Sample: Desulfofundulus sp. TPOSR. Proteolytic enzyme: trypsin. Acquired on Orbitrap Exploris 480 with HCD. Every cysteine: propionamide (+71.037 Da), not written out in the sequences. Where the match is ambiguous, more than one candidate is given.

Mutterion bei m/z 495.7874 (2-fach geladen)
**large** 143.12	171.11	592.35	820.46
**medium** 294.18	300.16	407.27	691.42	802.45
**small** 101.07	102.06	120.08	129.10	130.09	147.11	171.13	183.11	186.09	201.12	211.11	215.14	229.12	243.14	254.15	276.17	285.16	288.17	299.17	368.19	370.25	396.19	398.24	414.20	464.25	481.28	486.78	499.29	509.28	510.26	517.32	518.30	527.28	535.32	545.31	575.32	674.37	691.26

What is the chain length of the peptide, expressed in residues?
9 residues.

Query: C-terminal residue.
The residue is lysine (K).

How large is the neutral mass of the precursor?
Neutral mass: 989.560 Da; formula: (m/z − 1.00728) × 2.

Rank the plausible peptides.
GIEVGQIFK
Estimated probability: 99%
Other candidates: none in contention

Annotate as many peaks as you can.
143.12 -> a2, 820.46 -> y7, 592.35 -> y5, 171.11 -> b2, 691.42 -> y6, 294.18 -> y2, 802.45 -> y7-H2O, 300.16 -> b3, 407.27 -> y3, 147.11 -> y1, 285.16 -> VGQ internal, 186.09 -> GQ internal, 414.20 -> EVGQ internal, 102.06 -> imm. E, 201.12 -> EV-CO internal, 299.17 -> GQI internal, 129.10 -> y1-H2O, 130.09 -> y1-NH3, 575.32 -> y5-NH3, 486.78 -> precursor-H2O++, 211.11 -> EV-H2O internal, 535.32 -> y4, 120.08 -> imm. F, 398.24 -> VGQI internal, 276.17 -> y2-H2O, 518.30 -> y4-NH3, 101.07 -> imm. Q, 229.12 -> EV internal, 517.32 -> y4-H2O, 215.14 -> IE-CO internal, 243.14 -> IE internal, 288.17 -> y5-NH3++

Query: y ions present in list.
y1, y2, y3, y4, y5, y6 and y7.